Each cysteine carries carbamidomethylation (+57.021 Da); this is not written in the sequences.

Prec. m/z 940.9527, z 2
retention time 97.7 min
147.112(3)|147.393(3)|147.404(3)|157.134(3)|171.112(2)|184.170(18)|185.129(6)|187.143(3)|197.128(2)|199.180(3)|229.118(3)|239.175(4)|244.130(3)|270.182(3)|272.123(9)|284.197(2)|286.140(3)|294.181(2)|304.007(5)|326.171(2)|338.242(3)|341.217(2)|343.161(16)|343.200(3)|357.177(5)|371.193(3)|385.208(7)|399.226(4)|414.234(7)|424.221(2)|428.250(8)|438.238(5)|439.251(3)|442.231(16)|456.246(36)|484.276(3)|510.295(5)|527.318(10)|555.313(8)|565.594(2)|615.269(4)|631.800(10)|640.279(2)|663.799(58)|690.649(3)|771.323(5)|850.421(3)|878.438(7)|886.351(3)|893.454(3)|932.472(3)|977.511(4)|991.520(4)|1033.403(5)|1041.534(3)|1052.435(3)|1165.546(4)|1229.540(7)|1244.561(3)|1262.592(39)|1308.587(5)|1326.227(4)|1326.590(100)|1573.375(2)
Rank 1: IAVDGVPPVFDMMM(ox)SQK
Confidence in the match: 55%
Also possible: IAVDGVPPVFDMM(ox)MSQK - 40%
Localization is not certain.
Protein match: Cathepsin D (ctsd, Q8AWD9)
Residues: 192-208
Organism: Danio rerio
Precursor neutral mass: 1879.891 Da
Matched peaks (top candidate):
147.112(3) [y1]|147.393(3) [none]|147.404(3) [none]|157.134(3) [a2]|171.112(2) [int. AV]|184.170(18) [none]|185.129(6) [b2]|187.143(3) [none]|197.128(2) [int. VP]|199.180(3) [none]|229.118(3) [none]|239.175(4) [none]|244.130(3) [none]|270.182(3) [none]|272.123(9) [int. VDG]|284.197(2) [b3]|286.140(3) [int. AVD]|294.181(2) [int. VPP]|304.007(5) [none]|326.171(2) [none]|338.242(3) [none]|341.217(2) [none]|343.161(16) [int. AVDG]|343.200(3) [none]|357.177(5) [none]|371.193(3) [int. VDGV]|385.208(7) [none]|399.226(4) [b4]|414.234(7) [none]|424.221(2) [none]|428.250(8) [a5]|438.238(5) [b5-H2O]|439.251(3) [none]|442.231(16) [none]|456.246(36) [b5]|484.276(3) [none]|510.295(5) [none]|527.318(10) [a6]|555.313(8) [b6]|565.594(2) [none]|615.269(4) [y10²⁺]|631.800(10) [y11-CH4SO²⁺]|640.279(2) [y5]|663.799(58) [y11²⁺]|690.649(3) [none]|771.323(5) [y6]|850.421(3) [none]|878.438(7) [none]|886.351(3) [y7]|893.454(3) [none]|932.472(3) [none]|977.511(4) [none]|991.520(4) [none]|1033.403(5) [y8]|1041.534(3) [none]|1052.435(3) [none]|1165.546(4) [y10-CH4SO]|1229.540(7) [y10]|1244.561(3) [none]|1262.592(39) [y11-CH4SO]|1308.587(5) [y11-H2O]|1326.227(4) [none]|1326.590(100) [y11]|1573.375(2) [none]

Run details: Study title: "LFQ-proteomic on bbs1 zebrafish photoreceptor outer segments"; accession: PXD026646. Taxon: Danio rerio. Recorded for this sample: material: photoreceptor outer segments (retina); genotype: bbs1 knockout; time: adult, 5 months; extract: sucrose gradient enriched outer segments. The sample was digested using trypsin. Data were collected with HCD fragmentation on Q Exactive HF.